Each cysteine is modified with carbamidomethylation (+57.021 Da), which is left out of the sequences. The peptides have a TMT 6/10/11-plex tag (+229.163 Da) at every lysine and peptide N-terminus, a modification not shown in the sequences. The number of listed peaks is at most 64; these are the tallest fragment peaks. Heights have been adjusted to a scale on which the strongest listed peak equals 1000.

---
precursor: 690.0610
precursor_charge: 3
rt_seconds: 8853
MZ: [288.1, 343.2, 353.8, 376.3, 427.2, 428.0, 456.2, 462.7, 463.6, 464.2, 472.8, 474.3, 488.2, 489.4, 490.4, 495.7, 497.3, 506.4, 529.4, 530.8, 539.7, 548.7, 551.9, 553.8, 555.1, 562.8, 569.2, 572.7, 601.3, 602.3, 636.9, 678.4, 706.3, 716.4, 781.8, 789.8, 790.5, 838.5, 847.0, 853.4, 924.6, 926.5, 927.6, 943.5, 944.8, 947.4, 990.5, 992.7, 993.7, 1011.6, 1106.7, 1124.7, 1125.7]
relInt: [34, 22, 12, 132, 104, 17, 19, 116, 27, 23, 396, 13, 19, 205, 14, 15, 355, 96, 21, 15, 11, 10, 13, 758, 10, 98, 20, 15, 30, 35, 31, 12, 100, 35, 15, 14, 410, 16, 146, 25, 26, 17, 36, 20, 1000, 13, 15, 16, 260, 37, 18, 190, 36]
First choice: GGAYGAFASIPMNLLK
Probability: 99%
Elemental formula: C90[13C]8H156N20[15N]2O24S
Matched intensity: 89%
Protein match: Phosphoserine aminotransferase (PAPYR_1542, A0ABQ8URU9)
Position in protein: 78-93
Protein's organism: Paratrimastix pyriformis
Residues whose order the peaks leave open: G1-A6, P11-M12, N13-L14
Fragment annotation: 944.8 (y6) | 553.8 (b10-H2O++) | 790.5 (b14++) | 472.8 (y6++) | 497.3 (b9-H2O++) | 993.7 (b9-H2O) | 489.4 (y2) | 1124.7 (b10) | 847.0 (b15++) | 376.3 (y1) | 462.7 (b8++) | 427.2 (b7++) | 706.3 (b6) | 562.8 (b10++) | 506.4 (b9++) | 1011.6 (b9) | 927.6 (y6-NH3) | 1125.7 (b10 13C) | 716.4 (y4) | 924.6 (b8) | 853.4 (b7) | 529.4 (y7++) | 490.4 (y2 13C)

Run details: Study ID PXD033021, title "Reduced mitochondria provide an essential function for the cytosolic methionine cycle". In terms of species, the sample is from Paratrimastix pyriformis. Recorded for this sample: material: cells; tmt channels: differential centrifugation subcellular fractions (LOPIT). Protein digestion was performed with trypsin. Spectra were acquired by CID fragmentation; the instrument was Orbitrap Fusion. Low-resolution MS/MS; allow 0.5 m/z on fragment masses.